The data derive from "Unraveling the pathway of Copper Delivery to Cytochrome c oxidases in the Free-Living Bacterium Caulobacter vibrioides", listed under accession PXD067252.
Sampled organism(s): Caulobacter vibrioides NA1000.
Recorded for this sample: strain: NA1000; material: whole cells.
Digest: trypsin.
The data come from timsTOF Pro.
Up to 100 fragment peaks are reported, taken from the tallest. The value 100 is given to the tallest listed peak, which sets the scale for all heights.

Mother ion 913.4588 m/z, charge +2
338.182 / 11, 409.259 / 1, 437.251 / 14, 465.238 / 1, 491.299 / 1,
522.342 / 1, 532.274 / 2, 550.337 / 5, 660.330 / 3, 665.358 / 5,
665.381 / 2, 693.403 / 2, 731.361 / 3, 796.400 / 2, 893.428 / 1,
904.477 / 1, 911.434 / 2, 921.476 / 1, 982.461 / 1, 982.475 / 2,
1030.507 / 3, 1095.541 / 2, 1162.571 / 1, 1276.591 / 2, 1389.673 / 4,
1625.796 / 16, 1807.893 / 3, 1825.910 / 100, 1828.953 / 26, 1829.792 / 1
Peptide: SLHVLDMDALAQEVER
Reliability: 0.99
Formula: C77H128N22O27S | Calculated mass: 1824.9040 Da | Mass error: -0.5 ppm | Cleavages seen: 11 of 15 | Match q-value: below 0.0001 | Organism: Caulobacter vibrioides | Precursor neutral mass: 1824.903 Da
Peak labels: 338.18: b3; 409.26: a4; 437.25: b4; 522.34: a5; 532.27: y4; 550.34: b5; 660.33: y5; 665.36: b6; 731.36: y6; 796.40: b7; 893.43: b8-H2O; 911.43: b8; 982.46: b9; 1030.51: y9; 1095.54: b10; 1276.59: y11; 1389.67: y12; 1625.80: y14; 1825.91: parent